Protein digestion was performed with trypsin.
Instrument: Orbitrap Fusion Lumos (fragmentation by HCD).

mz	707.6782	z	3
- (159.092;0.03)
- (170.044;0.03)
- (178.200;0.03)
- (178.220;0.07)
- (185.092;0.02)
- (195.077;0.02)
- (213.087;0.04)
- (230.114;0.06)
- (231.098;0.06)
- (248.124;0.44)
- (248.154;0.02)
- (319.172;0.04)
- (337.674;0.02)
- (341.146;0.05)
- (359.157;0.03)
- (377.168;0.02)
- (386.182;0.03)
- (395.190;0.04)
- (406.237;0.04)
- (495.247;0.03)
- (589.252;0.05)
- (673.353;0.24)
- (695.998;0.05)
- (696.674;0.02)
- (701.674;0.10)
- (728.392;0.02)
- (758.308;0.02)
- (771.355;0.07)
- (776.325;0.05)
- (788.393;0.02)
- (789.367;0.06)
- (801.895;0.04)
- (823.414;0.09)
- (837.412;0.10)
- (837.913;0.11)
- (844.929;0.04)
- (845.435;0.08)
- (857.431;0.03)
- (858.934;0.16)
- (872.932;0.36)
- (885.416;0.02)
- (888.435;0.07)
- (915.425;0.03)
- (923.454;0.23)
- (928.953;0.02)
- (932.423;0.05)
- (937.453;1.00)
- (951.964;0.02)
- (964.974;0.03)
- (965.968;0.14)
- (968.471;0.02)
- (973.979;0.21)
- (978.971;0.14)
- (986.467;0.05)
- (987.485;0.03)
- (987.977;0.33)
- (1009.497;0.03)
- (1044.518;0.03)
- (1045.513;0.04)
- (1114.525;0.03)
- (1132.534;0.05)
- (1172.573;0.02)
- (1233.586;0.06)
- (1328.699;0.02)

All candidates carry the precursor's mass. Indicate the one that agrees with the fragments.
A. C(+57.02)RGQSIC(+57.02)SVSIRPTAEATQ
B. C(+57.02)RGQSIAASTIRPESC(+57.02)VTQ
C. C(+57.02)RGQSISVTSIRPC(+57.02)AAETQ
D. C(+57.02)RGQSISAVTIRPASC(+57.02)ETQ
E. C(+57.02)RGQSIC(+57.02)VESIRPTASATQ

C, namely C(+57.02)RGQSISVTSIRPC(+57.02)AAETQ. Totals of matched b and y ions: 6 for A, 4 for B, 18 for C, 8 for D and 4 for E.

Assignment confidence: 99%
Labelled peaks: y2-H2O 230.114; y2-NH3 231.098; y2 248.124; y3-H2O 359.157; y3 377.168; b7-H2O 2+ 386.182; b7 2+ 395.190; b9 2+ 495.247; b5 589.252; b12 2+ 673.353; prec-H2O 3+ 701.674; y7-H2O 758.308; b7-H2O 771.355; y7 776.325; b7 789.367; b14 2+ 801.895; b15 2+ 837.412; b15 2+ iso1 837.913; b16 2+ 872.932; b8 888.435; y8 932.423; b17 2+ 937.453; b18-H2O 2+ 978.971; b18 2+ 987.977; y9 1045.513; y10-H2O 1114.525; y10 1132.534; b11-NH3 1172.573; y11 1233.586